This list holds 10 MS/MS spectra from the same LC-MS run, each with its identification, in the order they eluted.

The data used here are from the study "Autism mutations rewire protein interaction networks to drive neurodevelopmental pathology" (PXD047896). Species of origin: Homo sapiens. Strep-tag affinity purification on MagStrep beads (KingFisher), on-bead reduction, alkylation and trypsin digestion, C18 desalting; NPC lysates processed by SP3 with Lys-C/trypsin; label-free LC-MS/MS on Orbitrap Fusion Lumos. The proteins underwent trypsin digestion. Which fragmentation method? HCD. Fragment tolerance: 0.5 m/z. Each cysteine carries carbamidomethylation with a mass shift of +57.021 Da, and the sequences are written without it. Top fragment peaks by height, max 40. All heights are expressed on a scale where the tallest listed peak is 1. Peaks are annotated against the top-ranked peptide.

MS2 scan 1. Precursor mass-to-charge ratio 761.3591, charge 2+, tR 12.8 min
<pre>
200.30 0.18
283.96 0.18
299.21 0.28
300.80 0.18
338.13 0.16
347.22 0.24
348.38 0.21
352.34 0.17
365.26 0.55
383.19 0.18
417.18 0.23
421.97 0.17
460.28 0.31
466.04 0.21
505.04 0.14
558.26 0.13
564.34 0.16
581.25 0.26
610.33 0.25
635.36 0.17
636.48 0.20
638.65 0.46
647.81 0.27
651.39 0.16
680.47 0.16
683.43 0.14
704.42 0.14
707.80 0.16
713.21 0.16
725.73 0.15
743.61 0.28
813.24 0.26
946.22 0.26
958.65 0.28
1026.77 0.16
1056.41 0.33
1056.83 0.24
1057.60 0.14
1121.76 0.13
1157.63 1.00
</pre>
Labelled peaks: 564.34 (y_6); 651.39 (y_7); 1056.41 (y_12); 1157.63 (y_13); 647.81 (y_14^2); 704.42 (y_15^2); 365.26 (b_3); 610.33 (b_6); 958.65 (b_10); 460.28 (y_5-NH3); 347.22 (b_3-H2O); 680.47 (b_7-NH3); 200.30 (a_2); 638.65 (b_14^2 or y_14-H2O^2)
Assignment: NIHTGSSSSSSSGSVK
Est. probability: 0.99
Close rivals: none close
Modified residues: none
Protein's organism: Homo sapiens

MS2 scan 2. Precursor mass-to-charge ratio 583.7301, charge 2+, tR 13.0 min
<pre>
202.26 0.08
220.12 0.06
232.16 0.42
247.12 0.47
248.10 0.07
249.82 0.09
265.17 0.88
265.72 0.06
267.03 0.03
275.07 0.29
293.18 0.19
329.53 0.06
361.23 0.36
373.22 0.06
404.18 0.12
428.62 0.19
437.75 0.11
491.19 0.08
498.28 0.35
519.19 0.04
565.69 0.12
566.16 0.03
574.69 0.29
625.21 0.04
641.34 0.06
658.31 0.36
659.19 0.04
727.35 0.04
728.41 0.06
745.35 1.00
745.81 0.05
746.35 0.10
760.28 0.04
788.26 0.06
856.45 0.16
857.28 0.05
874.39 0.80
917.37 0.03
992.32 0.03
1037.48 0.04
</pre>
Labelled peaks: 232.16 (y_2); 361.23 (y_3); 498.28 (y_4); 249.82 (y_4^2); 658.31 (y_5); 745.35 (y_6); 373.22 (y_6^2); 874.39 (y_7); 437.75 (y_7^2); 1037.48 (y_8); 519.19 (y_8^2); 293.18 (b_2); 992.32 (b_8); 727.35 (y_6-H2O); 728.41 (y_6-NH3); 856.45 (y_7-H2O); 428.62 (y_7-H2O^2); 275.07 (b_2-H2O); 404.18 (b_3-H2O); 491.19 (b_4-H2O); 788.26 (b_6-H2O); 917.37 (b_7-H2O); 265.17 (a_2); 574.69 (precursor-H2O^2); 659.19 (y_5 13C)
Assignment: EYESCHEGR
Est. probability: 0.99
Close rivals: none close
Modified residues: only the fixed ones
Protein's organism: Homo sapiens

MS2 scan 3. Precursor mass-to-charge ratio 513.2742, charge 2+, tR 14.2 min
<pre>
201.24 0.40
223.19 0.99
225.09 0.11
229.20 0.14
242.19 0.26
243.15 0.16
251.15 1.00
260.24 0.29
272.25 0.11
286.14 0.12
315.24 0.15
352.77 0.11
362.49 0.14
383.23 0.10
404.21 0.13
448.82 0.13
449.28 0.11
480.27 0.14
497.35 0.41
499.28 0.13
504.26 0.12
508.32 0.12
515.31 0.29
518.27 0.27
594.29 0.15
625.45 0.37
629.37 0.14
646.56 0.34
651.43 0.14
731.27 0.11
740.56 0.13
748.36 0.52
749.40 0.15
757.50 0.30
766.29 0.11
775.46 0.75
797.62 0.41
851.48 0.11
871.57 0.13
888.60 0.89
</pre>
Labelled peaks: 260.24 (y_2); 404.21 (y_4); 518.27 (y_5); 646.56 (y_6); 775.46 (y_7); 888.60 (y_8); 251.15 (b_2); 508.32 (b_4); 766.29 (b_7); 242.19 (y_2-H2O); 629.37 (y_6-NH3); 871.57 (y_8-NH3); 748.36 (b_7-H2O); 223.19 (a_2); 504.26 (precursor-H2O^2)
Assignment: HLEQNGSLK
Est. probability: 0.99
Close rivals: none close
Modified residues: none
Protein's organism: Homo sapiens

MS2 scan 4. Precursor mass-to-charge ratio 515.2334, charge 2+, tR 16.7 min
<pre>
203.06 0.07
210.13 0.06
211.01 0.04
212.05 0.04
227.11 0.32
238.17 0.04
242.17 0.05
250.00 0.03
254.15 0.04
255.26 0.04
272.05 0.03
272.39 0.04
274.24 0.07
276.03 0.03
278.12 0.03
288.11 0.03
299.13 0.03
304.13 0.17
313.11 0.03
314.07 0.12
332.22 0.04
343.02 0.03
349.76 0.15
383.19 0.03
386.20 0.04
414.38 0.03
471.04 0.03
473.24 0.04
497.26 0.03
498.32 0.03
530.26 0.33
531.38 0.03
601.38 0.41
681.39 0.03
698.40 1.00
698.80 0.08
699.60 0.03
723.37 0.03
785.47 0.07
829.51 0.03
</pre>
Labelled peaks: 272.39 (y_2); 386.20 (y_3); 473.24 (y_4); 530.26 (y_5); 601.38 (y_6); 698.40 (y_7); 349.76 (y_7^2); 785.47 (y_8); 332.22 (b_3); 254.15 (y_2-H2O); 681.39 (y_7-NH3); 227.11 (b_2-H2O); 314.07 (b_3-H2O); 304.13 (a_3); 531.38 (y_5 13C)
Assignment: (+42.01)-SDSPAGSNPR
Est. probability: 0.99
Close rivals: none close
Modified residues: acetylation on the N-terminus
Protein's organism: Homo sapiens

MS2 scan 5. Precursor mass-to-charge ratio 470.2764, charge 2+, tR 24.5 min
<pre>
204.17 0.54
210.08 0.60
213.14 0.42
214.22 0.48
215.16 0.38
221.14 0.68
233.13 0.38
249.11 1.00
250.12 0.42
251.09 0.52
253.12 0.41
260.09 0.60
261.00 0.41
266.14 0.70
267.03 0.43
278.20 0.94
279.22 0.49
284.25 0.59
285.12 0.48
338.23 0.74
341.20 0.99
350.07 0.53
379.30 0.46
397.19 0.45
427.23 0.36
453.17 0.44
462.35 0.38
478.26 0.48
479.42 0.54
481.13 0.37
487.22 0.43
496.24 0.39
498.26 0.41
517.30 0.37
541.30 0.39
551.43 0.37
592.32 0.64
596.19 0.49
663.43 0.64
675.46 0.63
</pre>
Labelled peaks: 278.20 (y_2); 462.35 (y_4); 266.14 (b_2); 379.30 (b_3); 478.26 (b_4)
Assignment: HQLVLAMK
Est. probability: 0.95
Close rivals: none close
Modified residues: none
Protein's organism: Homo sapiens

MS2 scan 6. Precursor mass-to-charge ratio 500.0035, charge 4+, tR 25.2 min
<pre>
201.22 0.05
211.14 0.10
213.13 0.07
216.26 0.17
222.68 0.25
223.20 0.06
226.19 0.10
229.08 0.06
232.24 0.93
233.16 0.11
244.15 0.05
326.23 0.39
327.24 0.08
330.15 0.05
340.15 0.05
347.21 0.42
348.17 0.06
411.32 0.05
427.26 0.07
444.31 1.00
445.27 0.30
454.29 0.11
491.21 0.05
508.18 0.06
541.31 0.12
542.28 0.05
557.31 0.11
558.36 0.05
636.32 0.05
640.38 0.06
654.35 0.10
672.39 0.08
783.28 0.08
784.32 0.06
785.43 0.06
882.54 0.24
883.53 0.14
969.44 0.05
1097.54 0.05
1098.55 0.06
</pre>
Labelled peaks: 232.24 (y_2); 347.21 (y_3); 444.31 (y_4); 222.68 (y_4^2); 557.31 (y_5); 785.43 (y_7); 882.54 (y_8); 244.15 (b_2); 427.26 (y_4-NH3); 226.19 (b_2-H2O); 340.15 (b_3-H2O); 969.44 (b_9-H2O); 1098.55 (b_10-NH3); 216.26 (a_2); 445.27 (y_4 13C)
Assignment: ENNGKEEVSKPLDIPDGR
Est. probability: 0.99
Close rivals: none close
Modified residues: none
Protein's organism: Homo sapiens

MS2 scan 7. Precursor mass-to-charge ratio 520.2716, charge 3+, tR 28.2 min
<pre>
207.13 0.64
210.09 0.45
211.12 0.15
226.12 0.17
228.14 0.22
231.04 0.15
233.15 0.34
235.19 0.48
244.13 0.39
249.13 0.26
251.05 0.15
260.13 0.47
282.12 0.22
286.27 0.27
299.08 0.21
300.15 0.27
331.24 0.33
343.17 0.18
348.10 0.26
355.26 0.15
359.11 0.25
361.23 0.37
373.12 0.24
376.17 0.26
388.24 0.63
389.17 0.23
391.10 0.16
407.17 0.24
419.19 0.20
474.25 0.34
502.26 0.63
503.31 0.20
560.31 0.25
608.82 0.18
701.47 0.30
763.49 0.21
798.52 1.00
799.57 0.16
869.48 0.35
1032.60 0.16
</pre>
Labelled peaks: 419.19 (y_3); 701.47 (y_6); 798.52 (y_7); 869.48 (y_8); 1032.60 (y_9); 560.31 (y_10^2); 608.82 (y_11^2); 228.14 (b_2); 343.17 (b_3); 210.09 (b_2-H2O or y_3^2); 799.57 (y_7 13C)
Assignment: VQDPSYAPPKGPFR
Est. probability: 0.99
Close rivals: none close
Modified residues: none
Protein's organism: Homo sapiens

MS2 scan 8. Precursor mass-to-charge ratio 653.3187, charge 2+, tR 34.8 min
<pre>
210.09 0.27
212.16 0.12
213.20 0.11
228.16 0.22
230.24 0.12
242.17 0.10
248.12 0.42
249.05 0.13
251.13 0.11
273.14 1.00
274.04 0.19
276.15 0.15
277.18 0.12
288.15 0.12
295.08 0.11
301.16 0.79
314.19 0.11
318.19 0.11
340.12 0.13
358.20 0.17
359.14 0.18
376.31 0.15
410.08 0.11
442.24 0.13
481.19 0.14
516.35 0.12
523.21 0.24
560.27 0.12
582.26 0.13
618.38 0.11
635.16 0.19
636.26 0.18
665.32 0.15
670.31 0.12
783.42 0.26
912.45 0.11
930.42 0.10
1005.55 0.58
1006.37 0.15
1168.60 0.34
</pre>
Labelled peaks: 248.12 (y_2); 376.31 (y_3); 523.21 (y_4); 670.31 (y_5); 1005.55 (y_8); 1168.60 (y_9); 301.16 (b_2); 783.42 (b_6); 930.42 (b_7); 230.24 (y_2-H2O); 358.20 (y_3-H2O); 359.14 (y_3-NH3); 618.38 (b_5-H2O); 912.45 (b_7-H2O); 273.14 (a_2); 1006.37 (y_8 13C)
Assignment: HYSTFFFQTK
Est. probability: 0.99
Close rivals: none close
Modified residues: none
Protein's organism: Homo sapiens

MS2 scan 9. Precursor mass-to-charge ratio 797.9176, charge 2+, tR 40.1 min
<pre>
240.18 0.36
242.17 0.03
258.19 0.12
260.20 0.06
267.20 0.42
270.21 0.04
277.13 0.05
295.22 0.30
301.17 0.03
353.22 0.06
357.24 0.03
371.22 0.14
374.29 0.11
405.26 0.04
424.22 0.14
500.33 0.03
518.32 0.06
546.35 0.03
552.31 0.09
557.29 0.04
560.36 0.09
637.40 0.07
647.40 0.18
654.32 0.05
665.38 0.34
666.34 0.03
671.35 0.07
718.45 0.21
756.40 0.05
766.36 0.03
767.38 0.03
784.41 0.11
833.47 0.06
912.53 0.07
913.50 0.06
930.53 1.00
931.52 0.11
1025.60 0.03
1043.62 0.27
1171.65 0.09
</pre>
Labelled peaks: 260.20 (y_2); 374.29 (y_3); 560.36 (y_4); 718.45 (y_6); 833.47 (y_7); 930.53 (y_8); 1043.62 (y_9); 1171.65 (y_10); 295.22 (b_2); 424.22 (b_3); 552.31 (b_4); 665.38 (b_5); 518.32 (b_9^2); 242.17 (y_2-H2O); 357.24 (y_3-NH3); 912.53 (y_8-H2O); 1025.60 (y_9-H2O); 277.13 (b_2-H2O); 647.40 (b_5-H2O); 267.20 (a_2); 637.40 (a_5); 666.34 (b_5 13C); 931.52 (y_8 13C)
Assignment: FFEKLPDGTWNLK
Est. probability: 0.99
Close rivals: none close
Modified residues: none
Protein's organism: Homo sapiens

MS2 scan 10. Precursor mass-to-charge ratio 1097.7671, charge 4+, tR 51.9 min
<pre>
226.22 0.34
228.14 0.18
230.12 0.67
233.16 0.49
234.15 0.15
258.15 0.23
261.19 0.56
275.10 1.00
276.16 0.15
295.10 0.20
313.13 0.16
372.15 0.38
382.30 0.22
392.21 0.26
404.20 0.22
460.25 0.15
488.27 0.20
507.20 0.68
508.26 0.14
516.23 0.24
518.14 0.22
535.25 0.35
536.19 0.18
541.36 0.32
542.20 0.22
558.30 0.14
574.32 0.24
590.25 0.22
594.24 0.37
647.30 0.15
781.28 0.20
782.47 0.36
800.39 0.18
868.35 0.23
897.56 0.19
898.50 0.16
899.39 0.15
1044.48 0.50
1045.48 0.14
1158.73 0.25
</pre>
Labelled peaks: 404.20 (y_4); 541.36 (y_5); 782.47 (y_7); 897.56 (y_8); 1044.48 (y_9); 372.15 (b_3); 535.25 (b_4); 781.28 (b_6); 868.35 (b_7); 647.30 (b_11^2); 518.14 (b_4-NH3); 507.20 (a_4); 258.15 (y_3-NH3 or b_2-NH3); 275.10 (b_2 or y_3); 1045.48 (y_9 13C)
Assignment: CNPYMDSPQSIGFQATISAPHMHAYALELLFDQLHEGAK
Est. probability: 0.90
Close rivals: none close
Modified residues: only the fixed ones
Protein's organism: Homo sapiens